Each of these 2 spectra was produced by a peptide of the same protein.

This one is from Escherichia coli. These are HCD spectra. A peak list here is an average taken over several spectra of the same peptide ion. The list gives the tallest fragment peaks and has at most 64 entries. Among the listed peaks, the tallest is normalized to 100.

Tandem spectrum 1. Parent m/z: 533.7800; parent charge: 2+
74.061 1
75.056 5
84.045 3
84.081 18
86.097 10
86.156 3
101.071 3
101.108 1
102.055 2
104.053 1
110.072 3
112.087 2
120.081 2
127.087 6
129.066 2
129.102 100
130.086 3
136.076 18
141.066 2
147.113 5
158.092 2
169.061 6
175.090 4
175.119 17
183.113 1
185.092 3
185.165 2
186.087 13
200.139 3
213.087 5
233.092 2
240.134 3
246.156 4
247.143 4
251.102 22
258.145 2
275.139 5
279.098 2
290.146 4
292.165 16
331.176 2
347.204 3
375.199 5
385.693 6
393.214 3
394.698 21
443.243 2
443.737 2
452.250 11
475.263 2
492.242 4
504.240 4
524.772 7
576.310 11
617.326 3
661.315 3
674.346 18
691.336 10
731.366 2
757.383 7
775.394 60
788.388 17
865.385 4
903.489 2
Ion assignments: y1 = 175.12, y3 = 375.20, y4 = 504.24, y5 = 617.33, y6 = 674.35, y7 = 775.39, y8 = 903.49, y8++ = 452.25, b2 = 292.17, b3 = 393.21, y1-NH3 = 158.09, y7-H2O = 757.38, y8-H2O++ = 443.24, y8-NH3++ = 443.74, b2-NH3 = 275.14, precursor-H2O++ = 524.77, Imm-T = 74.06, Imm-E-H2O = 84.05, Imm-K-NH3 = 84.08, Imm-L/I = 86.10, Imm-K = 101.11, Imm-E = 102.06, Imm-R-NH3 = 112.09, Imm-Y = 136.08
Candidates:
  YKTGLEAER: 99%

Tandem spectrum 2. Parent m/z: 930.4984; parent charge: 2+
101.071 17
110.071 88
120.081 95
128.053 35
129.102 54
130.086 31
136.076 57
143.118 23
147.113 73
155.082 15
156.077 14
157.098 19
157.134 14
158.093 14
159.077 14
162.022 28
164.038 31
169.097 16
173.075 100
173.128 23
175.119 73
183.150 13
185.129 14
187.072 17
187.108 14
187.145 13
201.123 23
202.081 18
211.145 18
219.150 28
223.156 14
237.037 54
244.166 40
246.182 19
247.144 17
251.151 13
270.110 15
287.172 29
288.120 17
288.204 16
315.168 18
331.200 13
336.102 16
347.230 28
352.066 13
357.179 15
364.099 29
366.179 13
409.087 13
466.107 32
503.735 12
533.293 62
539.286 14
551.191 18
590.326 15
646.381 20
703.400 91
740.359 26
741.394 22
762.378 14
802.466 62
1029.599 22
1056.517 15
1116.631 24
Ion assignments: y1 = 147.11, y2 = 246.18, y3 = 347.23, y5 = 533.29, y6 = 646.38, y7 = 703.40, y8 = 802.47, y11 = 1029.60, y12 = 1116.63, b2 = 187.07, b4 = 357.18, y1-H2O = 129.10, y1-NH3 = 130.09, a2 = 159.08, internal-SGG = 202.08, internal-GET-H2O = 270.11, internal-GET = 288.12, internal-SGGI = 315.17
Candidates:
  DAGIKVC[+57.0215]SGGIVGLGETVK: 99%

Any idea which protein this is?
Biotin synthase (bioB, P12996).

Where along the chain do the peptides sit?
YKTGLEAER (66-74), DAGIKVCSGGIVGLGETVK (182-200).

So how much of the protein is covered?
8%, that is 28 of 346 residues.